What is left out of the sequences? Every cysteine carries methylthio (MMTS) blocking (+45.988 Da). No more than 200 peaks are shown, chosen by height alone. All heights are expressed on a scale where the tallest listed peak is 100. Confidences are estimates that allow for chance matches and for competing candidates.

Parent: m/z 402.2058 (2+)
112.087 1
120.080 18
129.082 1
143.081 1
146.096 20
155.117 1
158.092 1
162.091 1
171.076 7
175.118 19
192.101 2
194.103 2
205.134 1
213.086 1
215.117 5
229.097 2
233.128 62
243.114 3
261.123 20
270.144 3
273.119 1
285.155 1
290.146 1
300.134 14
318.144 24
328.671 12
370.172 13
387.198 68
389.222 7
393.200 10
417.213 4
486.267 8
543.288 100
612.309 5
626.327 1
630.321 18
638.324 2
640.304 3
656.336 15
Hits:
1) YPGVPDR (99%)
PTMs: none
Observed mass: 802.397 Da
Assignments:
immonium R-17	112.087
y(1)-17	158.092
y(1)	175.118
internal PD	213.086
a(2)	233.128
b(2)-18	243.114
b(2)	261.123
y(2)-17	273.119
y(2)	290.146
b(3)-18	300.134
b(3)	318.144
y(3)-17	370.172
y(3)	387.198
parent-18^2	393.200
b(4)	417.213
y(4)	486.267
y(5)	543.288

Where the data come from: Enzymatic digestion was performed using trypsin. The mass spectrometer was LTQ Orbitrap Elite.